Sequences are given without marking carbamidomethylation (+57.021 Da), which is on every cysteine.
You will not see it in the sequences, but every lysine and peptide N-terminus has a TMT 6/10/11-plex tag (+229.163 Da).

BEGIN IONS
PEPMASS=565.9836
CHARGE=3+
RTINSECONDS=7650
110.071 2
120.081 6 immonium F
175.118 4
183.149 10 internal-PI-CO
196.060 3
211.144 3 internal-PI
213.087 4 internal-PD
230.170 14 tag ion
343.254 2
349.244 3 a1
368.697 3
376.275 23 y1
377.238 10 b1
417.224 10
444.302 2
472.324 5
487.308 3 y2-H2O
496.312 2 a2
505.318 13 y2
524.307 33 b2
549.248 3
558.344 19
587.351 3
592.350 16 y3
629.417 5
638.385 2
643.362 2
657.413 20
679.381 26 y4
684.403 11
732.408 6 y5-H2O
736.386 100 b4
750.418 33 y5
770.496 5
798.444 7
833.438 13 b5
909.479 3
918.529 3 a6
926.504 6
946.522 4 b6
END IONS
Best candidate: FFPDPIASSEK
How sure: 99%
Modifications: only the fixed ones | Elemental formula: C74[13C]8H124N14[15N]2O22 | Theoretical neutral mass: 1694.9285 Da | Precursor mass error: +0.3 ppm | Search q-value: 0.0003 | From protein: Niban 1/2/3 domain-containing protein (NIBAN1, A0ABI7WMA9) | Position in protein: 139-149 | Taxon: Felis catus | Observed mass: 1694.929 Da | Stretches of unproven order: P3-D4

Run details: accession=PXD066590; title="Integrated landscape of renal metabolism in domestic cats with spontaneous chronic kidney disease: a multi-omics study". The specimen is from Felis catus. Enzyme used for proteolysis: trypsin. Source instrument: Orbitrap Fusion Lumos.